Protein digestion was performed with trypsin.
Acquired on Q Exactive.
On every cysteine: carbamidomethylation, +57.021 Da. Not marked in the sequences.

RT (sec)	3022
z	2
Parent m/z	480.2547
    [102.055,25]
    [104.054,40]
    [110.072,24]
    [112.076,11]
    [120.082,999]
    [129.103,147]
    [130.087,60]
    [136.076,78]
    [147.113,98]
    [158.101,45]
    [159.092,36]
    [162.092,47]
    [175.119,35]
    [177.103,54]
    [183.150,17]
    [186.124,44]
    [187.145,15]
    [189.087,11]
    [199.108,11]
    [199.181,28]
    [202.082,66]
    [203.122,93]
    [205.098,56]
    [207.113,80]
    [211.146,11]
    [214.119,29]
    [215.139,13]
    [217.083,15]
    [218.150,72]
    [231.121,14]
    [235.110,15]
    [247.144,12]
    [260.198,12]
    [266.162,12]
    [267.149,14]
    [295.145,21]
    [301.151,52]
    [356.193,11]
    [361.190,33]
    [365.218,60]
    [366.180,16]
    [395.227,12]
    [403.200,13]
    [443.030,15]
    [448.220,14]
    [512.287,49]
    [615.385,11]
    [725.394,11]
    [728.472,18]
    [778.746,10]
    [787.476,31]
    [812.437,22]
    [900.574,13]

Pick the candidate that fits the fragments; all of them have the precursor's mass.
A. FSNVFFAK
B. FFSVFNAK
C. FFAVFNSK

Option: A; peptide: FSNVFFAK. Matched b and y ion counts: 8 for A, 4 for B and 4 for C.

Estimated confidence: 0.99
Assigned peaks: {"120.08": "immonium F", "129.10": "y1-18", "147.11": "y1", "207.11": "a2", "218.15": "y2", "202.08": "int SN", "130.09": "y1-17", "365.22": "y3", "301.15": "int SNV", "512.29": "y4", "186.12": "int NV-28", "361.19": "int NVF", "214.12": "int NV", "812.44": "y7", "295.15": "int FF", "366.18": "int FFA", "235.11": "b2", "448.22": "b4", "267.15": "int FF-28", "247.14": "int VF", "725.39": "y6"}